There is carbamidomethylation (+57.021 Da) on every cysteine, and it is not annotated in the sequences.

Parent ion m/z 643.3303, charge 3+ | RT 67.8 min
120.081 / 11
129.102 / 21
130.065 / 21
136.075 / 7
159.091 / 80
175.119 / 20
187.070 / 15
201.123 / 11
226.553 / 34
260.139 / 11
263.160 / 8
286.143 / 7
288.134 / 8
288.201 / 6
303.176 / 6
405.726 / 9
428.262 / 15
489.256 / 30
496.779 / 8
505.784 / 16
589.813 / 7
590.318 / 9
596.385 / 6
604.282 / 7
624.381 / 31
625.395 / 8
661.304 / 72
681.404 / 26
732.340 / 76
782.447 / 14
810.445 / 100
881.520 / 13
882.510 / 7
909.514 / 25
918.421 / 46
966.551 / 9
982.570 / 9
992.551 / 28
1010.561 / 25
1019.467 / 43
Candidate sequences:
#1 RLSAPVGEVTWAGDWQR	99%
Molecular formula: C86H130N26O25
Theoretical neutral mass: 1926.9700 Da
Share of listed intensity explained: 86%
Bonds covered: 13 of 16
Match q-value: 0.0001
Source protein: ABC-type dipeptide transport system, periplasmic component (Ferpe_0409, H9UAK6)
Residues: 467-483
Order not shown by the fragments: R1-A4
Fragment assignments:
W immonium	159.091
y1	175.119
int GE	187.070
int LS	201.123
int TW-CO	260.139
b5^2	263.160
int TW	288.134
y2	303.176
b8^2	405.726
b4	428.262
y3	489.256
b10-H2O^2	496.779
b10^2	505.784
b11-H2O^2	589.813
b11-H2O^2+i	590.318
a6	596.385
y4	604.282
b6	624.381
y5	661.304
b7	681.404
y6	732.340
a8	782.447
b8	810.445
a9	881.520
b9	909.514
y7	918.421
a10	982.570
b10-H2O	992.551
b10	1010.561
y8	1019.467

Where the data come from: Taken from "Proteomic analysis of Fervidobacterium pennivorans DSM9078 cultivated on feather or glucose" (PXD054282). This sample is of Fervidobacterium pennivorans DSM 9078 origin. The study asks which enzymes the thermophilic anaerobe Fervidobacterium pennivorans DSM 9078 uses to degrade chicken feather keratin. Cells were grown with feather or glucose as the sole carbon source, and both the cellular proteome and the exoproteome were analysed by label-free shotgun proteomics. Sample conditions: strain: DSM 9078; genome: CP003260. The digestion used trypsin. Instrument of acquisition: Orbitrap Exploris 480.